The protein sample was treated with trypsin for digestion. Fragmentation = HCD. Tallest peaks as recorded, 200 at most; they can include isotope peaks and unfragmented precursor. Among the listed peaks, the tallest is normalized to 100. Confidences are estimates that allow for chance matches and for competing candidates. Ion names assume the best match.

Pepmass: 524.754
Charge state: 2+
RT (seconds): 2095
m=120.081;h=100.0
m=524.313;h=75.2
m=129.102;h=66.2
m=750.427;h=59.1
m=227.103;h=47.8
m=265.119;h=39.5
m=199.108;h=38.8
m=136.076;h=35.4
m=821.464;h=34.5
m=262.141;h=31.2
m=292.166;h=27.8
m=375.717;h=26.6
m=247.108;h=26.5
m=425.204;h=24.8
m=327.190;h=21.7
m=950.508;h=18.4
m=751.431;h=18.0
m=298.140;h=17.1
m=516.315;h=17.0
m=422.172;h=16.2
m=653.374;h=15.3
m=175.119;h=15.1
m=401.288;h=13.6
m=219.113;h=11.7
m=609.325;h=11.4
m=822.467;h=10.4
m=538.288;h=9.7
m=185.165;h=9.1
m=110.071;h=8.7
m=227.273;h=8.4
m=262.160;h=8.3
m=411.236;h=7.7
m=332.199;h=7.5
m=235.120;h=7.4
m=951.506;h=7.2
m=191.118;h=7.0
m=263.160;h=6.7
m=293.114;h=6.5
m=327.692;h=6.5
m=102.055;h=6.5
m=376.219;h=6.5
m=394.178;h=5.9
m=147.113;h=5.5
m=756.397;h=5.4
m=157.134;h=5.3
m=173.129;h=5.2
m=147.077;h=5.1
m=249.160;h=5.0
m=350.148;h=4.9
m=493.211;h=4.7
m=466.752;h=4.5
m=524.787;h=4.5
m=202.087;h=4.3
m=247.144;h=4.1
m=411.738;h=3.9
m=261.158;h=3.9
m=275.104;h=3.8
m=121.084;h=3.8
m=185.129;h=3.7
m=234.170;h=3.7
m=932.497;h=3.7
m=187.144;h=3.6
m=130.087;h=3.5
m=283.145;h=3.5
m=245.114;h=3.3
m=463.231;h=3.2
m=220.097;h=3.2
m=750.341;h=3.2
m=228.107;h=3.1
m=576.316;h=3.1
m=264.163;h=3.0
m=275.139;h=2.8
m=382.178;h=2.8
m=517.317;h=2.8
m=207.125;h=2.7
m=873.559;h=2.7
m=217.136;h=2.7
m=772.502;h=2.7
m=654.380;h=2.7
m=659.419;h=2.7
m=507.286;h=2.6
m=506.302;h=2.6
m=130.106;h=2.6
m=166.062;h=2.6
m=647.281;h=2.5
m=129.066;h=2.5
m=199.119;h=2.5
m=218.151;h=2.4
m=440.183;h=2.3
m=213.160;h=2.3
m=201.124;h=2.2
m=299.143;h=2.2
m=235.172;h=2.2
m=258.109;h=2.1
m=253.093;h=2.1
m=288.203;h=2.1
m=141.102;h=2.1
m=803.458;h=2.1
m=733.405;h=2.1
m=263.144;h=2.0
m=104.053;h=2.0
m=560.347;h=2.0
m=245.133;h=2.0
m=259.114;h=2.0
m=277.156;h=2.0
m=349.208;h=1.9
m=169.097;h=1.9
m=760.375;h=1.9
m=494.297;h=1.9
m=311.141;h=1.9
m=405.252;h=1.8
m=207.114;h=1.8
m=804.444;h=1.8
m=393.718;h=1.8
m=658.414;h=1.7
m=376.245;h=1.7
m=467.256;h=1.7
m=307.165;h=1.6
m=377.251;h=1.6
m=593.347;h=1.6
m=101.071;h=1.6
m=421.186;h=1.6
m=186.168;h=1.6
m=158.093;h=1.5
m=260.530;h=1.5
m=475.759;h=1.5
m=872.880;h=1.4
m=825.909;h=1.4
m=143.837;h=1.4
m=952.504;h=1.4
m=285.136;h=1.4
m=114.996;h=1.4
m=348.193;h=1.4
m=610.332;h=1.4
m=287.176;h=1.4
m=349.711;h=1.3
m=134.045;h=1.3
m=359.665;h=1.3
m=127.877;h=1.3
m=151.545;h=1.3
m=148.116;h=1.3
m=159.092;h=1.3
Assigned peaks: y1 = 134.045; y2 = 262.141; y3 = 425.204; y4 = 538.288; y5 = 609.325; y6 = 756.397; b2 = 293.114; b3 = 440.183; y2-NH3 = 245.114; b2-H2O = 275.104; b3-H2O = 422.172; b4-H2O = 493.211; a1 = 102.055; a2 = 265.119; int(FAI) = 332.199; int(AIY) = 348.193; int(YFA) = 382.178; int(IYK) = 405.252; immonium F = 120.081; immonium Y = 136.076; immonium F M+1 = 121.084; y2 M+1 = 263.144; y5 M+1 = 610.332
Peptide call: EYFAIYKD (confidence 0.98)
Modifications: none
Elemental formula: C51H69N9O15
Theoretical neutral mass: 1047.4913 Da
Matched intensity: 27%
Backbone bonds with an ion: 6 of 7
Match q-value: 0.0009
Order not fixed by the main ion series: E1-Y2